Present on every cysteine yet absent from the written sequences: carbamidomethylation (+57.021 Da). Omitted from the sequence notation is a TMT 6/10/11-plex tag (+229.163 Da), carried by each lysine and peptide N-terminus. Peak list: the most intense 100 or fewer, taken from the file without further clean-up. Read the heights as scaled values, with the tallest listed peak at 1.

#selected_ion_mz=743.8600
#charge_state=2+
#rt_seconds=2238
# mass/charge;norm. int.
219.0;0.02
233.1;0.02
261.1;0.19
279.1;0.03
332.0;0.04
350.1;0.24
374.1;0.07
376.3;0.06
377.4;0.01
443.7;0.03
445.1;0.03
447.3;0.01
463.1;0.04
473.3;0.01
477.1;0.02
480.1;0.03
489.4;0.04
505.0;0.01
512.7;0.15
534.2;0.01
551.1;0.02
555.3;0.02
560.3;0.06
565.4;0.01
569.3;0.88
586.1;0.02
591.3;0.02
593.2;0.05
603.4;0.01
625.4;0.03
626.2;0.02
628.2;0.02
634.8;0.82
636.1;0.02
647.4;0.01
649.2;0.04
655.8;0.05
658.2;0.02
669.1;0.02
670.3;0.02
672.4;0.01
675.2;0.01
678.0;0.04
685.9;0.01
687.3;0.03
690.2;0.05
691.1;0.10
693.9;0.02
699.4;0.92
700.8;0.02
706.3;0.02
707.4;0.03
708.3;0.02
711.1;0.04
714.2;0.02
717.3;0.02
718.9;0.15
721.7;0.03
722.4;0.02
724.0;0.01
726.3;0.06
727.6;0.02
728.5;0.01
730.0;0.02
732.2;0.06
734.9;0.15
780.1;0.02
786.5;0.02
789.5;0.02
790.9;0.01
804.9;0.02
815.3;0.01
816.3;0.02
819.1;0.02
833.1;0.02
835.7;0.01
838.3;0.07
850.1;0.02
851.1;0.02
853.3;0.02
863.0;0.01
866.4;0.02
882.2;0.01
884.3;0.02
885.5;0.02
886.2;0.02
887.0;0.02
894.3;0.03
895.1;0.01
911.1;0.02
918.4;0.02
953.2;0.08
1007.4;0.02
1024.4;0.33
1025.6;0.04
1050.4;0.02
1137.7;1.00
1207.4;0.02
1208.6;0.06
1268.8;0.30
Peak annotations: 350.1 -> y3; 463.1 -> y4; 649.2 -> y6; 894.3 -> y8; 480.1 -> b2; 593.2 -> b3; 707.4 -> b4; 838.3 -> b5; 953.2 -> b6; 1024.4 -> b7; 1137.7 -> b8; 1268.8 -> b9; 332.0 -> y3-H2O; 445.1 -> y4-H2O; 690.2 -> b4-NH3; 734.9 -> parent-H2O++; 895.1 -> y8 isotope; 1025.6 -> b7 isotope
Rank 1: SYLNMDAIMEA (confidence 99%)
PTMs: only the fixed ones
Formula: C61[13C]4H104N13[15N]O21S2
Precursor mass error: +0.5 ppm
Cleavages seen: 8 of 10
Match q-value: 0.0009
Source protein: Propionyl-CoA carboxylase alpha chain, mitochondrial (PCCA, P05165)
Species: Homo sapiens
Observed mass: 1485.705 Da
Cleavage: one end was not made by the enzyme
Residues whose order the peaks leave open: S1-Y2, E10-A11

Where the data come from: This one is from Homo sapiens. The proteins had been digested by trypsin. Fragmentation was done with CID. Fragment tolerance: 0.5 m/z.